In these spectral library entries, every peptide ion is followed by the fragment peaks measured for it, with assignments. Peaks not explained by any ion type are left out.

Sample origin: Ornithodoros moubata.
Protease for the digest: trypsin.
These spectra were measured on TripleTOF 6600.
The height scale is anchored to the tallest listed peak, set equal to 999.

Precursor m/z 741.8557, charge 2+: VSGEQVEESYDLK
136.07	336	Imm-Y
147.12	465	y1
226.12	201	b3-H2O
260.20	267	y2
373.18	333	b4
483.21	201	b5-H2O
538.28	198	y4
754.38	264	y6
883.41	465	y7
982.47	999	y8
1110.54	514	y9
1223.53	132	b11
1239.58	198	y10
1296.61	396	y11
1383.63	528	y12
1482.71	396	parent
Confidence: very likely